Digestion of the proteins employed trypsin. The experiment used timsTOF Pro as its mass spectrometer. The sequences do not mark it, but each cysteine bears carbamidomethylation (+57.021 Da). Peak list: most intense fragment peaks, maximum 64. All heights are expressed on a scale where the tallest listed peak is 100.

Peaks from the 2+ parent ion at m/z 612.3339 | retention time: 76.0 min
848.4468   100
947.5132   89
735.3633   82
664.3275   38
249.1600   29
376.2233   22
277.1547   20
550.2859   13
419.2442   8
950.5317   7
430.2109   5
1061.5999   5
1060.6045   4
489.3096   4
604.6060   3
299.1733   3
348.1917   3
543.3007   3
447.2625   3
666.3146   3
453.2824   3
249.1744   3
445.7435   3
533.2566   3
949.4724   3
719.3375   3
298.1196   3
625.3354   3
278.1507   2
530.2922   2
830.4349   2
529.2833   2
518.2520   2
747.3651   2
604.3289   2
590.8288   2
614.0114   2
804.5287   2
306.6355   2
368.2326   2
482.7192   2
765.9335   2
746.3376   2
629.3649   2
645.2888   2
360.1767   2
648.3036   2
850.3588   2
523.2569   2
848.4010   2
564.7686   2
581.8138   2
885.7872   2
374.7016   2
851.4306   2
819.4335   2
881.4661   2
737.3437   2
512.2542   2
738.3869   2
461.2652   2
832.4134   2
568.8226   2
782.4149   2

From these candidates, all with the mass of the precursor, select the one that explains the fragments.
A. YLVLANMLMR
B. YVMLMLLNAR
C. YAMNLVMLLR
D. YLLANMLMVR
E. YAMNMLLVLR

(A)
Matches among the b and y ions: 10 for A, 1 for B, 1 for C, 4 for D and 1 for E.

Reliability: 0.99
Fragment annotation:
ion	m/z
a2	249.1600
b2	277.1547
internal LAN	299.1733
b3	376.2233
y3	419.2442
internal LANM	430.2109
b4	489.3096
y4-NH3	533.2566
y4	550.2859
y5	664.3275
y6	735.3633
y7	848.4468
y8	947.5132
y9	1060.6045
y9 isotope	1061.5999